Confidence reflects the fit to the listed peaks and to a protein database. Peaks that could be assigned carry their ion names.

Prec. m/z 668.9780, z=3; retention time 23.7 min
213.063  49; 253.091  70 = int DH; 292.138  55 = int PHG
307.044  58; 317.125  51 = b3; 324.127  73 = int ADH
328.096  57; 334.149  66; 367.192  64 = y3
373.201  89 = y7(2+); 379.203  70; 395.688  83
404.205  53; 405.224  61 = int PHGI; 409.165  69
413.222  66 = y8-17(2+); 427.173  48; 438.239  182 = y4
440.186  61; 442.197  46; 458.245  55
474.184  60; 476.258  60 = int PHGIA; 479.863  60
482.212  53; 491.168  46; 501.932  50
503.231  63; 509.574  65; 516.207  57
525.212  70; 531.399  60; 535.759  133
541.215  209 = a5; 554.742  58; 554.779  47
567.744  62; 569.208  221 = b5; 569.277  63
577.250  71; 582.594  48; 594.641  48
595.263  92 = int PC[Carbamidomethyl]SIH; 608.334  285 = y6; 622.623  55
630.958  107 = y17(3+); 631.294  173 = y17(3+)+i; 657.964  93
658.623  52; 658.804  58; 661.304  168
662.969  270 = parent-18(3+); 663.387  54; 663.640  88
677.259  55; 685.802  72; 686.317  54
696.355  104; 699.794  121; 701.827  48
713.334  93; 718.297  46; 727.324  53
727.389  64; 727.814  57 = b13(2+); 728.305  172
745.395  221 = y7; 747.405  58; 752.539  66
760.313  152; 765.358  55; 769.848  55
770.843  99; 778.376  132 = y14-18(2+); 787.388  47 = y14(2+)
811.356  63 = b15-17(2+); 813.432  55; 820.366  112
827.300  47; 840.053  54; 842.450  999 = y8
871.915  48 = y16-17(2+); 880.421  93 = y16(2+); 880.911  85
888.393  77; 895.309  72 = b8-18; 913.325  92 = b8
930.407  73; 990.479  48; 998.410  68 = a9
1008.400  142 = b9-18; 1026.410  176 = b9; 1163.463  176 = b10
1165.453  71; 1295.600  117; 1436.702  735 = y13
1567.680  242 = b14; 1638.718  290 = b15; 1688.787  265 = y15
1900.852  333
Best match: NMADHPC[Carbamidomethyl]SIHPHGIAYGK
Confidence in the match: 0.50
Not ruled out: NMADHPC[Carbamidomethyl]SLHPHGIAYGK [0.50]
The sequence fits with Ile and with Leu.

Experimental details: The enzyme used for digestion was trypsin. Note that the instrument was timsTOF Pro.